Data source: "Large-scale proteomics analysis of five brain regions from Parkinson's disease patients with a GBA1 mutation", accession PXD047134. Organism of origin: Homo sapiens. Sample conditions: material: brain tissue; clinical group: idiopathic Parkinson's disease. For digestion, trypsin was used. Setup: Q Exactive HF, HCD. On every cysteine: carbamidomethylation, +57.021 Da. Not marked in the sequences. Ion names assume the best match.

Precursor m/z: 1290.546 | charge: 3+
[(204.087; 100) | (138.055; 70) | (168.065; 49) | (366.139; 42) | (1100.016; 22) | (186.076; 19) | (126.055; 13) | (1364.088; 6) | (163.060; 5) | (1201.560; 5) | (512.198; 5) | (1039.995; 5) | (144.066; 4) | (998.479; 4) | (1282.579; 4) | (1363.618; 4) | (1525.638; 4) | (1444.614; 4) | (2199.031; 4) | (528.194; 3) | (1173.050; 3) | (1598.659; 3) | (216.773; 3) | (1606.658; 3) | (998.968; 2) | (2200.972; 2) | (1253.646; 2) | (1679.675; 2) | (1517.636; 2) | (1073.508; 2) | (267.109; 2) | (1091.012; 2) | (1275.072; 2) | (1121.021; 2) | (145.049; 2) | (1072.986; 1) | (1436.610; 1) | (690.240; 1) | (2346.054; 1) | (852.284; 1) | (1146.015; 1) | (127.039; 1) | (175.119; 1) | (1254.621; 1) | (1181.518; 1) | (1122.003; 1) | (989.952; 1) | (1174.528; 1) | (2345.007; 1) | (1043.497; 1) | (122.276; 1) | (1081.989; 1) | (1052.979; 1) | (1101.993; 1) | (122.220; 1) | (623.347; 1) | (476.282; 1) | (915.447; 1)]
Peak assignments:
138.06  HexNAc fragment
144.07  HexNAc fragment
168.07  HexNAc-2H2O
175.12  y1
186.08  HexNAc-H2O
204.09  HexNAc
267.11  b2
366.14  HexHexNAc
476.28  y4
512.20  HexHexNAcFuc
528.19  Hex2HexNAc
623.35  y5
915.45  y7
998.48  Y0 2+
1043.50  y8
1100.02  Y1 2+
1173.05  Y1+Fuc 2+
1201.56  Y2 2+
1253.65  y10
1282.58  Y3 2+
1363.62  Y4 2+
1444.61  Y5 2+
2199.03  Y1
Potential peptides:
1. HENTSSSPIQYEFSLTR carrying about 1874 Da of N-glycan of unsettled composition: high, 90%